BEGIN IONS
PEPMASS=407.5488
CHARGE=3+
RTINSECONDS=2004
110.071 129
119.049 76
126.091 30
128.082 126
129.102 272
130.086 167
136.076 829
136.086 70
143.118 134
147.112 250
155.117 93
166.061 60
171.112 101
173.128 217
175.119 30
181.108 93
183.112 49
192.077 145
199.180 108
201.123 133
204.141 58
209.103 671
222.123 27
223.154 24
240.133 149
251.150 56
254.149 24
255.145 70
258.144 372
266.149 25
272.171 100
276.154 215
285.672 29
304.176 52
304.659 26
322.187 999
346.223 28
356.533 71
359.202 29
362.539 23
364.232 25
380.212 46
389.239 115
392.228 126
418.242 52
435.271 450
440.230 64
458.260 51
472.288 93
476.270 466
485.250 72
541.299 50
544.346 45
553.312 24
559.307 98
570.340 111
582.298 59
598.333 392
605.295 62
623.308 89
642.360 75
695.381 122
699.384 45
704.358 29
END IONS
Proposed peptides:
1. AHILYM[+15.9949]SLEK (prob. 99%)
Monoisotopic mass: 1219.6271 Da | Intensity explained: 72% | Source protein: SERTA domain-containing protein 4 (SERTAD4, Q9NUC0) | Position in protein: 106-115 | Precursor neutral mass: 1219.625 Da
Peak labels:
322.187  b3
136.076  Y immonium
209.103  b2
476.270  y4
435.271  b4
598.333  b5
258.144  y2-H2O
129.102  y1-H2O
147.112  y1
173.128  int SL-CO
276.154  y2
130.086  y1-NH3
201.123  int SL
110.071  H immonium
389.239  y3
570.340  a5
559.307  y5-CH4SO
181.108  a2
623.308  y5
605.295  y5-H2O
251.150  int HI
304.176  b3-H2O
458.260  y4-H2O
183.112  int SL-H2O
364.232  int HIL
223.154  int HI-CO

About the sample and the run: Species sampled: Homo sapiens. Protein digestion was performed with trypsin. Precursors were fragmented using HCD.